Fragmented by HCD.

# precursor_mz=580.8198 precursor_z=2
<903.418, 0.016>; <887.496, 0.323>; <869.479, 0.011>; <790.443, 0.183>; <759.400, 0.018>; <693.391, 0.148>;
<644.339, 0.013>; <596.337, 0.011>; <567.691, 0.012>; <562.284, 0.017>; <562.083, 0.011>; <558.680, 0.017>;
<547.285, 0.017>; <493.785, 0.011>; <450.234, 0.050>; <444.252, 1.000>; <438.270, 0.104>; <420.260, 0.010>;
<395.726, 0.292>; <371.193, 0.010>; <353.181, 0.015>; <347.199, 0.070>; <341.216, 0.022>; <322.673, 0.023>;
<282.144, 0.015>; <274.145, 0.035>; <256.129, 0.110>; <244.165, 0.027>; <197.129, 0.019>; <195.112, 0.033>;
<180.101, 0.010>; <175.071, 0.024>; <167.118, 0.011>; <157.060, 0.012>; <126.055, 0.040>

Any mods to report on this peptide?
No modifications to list.

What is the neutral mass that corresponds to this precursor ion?
Subtract 1.00728 from the m/z and multiply the result by 2: 1159.625 Da.

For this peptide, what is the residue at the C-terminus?
It is lysine (K).

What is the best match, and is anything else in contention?
SSVPPPSAPPPK (99%)

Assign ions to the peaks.
m/z 244.165: y2
m/z 341.216: y3
m/z 438.270: y4
m/z 596.337: y6
m/z 693.391: y7
m/z 347.199: y7^2
m/z 790.443: y8
m/z 395.726: y8^2
m/z 887.496: y9
m/z 444.252: y9^2
m/z 493.785: y10^2
m/z 175.071: b2
m/z 371.193: b4
m/z 420.260: y4-H2O
m/z 869.479: y9-H2O
m/z 157.060: b2-H2O
m/z 256.129: b3-H2O
m/z 353.181: b4-H2O
m/z 450.234: b5-H2O
m/z 547.285: b6-H2O
m/z 167.118: int. PP-CO
m/z 195.112: int. PP
m/z 197.129: int. VP
m/z 282.144: int. PPS

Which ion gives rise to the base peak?
The signal at m/z 444.252 is annotated y9^2: the last 9 residues (PPPSAPPPK), charge 2+.

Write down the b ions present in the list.
b2 and b4.